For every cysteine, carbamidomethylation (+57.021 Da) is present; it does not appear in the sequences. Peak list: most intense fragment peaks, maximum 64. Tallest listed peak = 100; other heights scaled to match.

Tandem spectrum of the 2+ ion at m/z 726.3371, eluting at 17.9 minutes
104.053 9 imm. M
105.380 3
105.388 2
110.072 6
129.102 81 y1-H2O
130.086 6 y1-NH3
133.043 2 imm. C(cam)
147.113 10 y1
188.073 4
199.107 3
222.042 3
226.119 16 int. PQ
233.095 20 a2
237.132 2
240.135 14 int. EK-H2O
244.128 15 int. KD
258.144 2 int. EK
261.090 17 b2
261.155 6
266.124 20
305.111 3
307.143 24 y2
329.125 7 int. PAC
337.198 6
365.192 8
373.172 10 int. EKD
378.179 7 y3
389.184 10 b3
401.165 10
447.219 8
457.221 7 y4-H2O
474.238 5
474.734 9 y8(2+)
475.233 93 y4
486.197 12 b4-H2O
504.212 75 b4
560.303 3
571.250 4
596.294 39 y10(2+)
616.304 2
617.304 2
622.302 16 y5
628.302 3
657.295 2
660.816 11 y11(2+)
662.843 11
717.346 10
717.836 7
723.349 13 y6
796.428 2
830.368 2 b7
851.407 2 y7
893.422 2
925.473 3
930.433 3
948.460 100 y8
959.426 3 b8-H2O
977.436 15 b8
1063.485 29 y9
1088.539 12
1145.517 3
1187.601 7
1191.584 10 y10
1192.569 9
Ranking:
1) MEKDPQTFPACK, 99%
Mods: only the fixed ones
Calculated mass: 1450.6585 Da
Cleavages seen: 11 of 11
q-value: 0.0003
Organism: Psylliodes chrysocephalus
Observed mass: 1450.660 Da

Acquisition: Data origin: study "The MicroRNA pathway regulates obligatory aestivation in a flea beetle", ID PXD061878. This one is from Psylliodes chrysocephalus. Conditions of this sample: material: whole body, adult females (pool of 4). Protein cleavage by trypsin. The spectra come from Q Exactive, and fragmentation was by HCD.